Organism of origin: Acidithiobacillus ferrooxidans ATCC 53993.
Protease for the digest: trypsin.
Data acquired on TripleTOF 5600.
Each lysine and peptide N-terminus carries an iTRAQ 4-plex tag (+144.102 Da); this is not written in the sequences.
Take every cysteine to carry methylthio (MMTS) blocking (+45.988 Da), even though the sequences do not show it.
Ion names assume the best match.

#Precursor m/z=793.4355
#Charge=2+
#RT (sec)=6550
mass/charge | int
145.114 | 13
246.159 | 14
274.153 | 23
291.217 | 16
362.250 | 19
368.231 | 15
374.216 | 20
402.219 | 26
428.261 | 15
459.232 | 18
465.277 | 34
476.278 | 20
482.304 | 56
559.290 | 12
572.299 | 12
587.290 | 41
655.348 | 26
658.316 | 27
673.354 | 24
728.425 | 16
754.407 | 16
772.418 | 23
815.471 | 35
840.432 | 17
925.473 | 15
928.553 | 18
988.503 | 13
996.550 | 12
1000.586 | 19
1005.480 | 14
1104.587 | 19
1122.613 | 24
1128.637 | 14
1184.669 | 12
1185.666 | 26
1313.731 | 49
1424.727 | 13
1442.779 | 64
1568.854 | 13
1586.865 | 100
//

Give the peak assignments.
482.304 [y4] | 587.290 [b5] | 815.471 [y7] | 465.277 [y4-17] | 658.316 [b6] | 274.153 [b1] | 374.216 [a3] | 1104.587 [b10] | 928.553 [y8] | 459.232 [b4] | 840.432 [b8-18] | 728.425 [y6] | 368.231 [y3-17] | 246.159 [a1] | 988.503 [b9-17] | 559.290 [a5] | 1184.669 [y11]

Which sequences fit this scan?
EGAGQALSFVPPLR (99%)

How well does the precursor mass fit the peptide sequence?
The calculated value is m/z 793.4446, and the resulting error is -11.4 ppm.

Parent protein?
1-deoxy-D-xylulose-5-phosphate synthase (dxs, A0A2W1KL12), residues 204 to 217.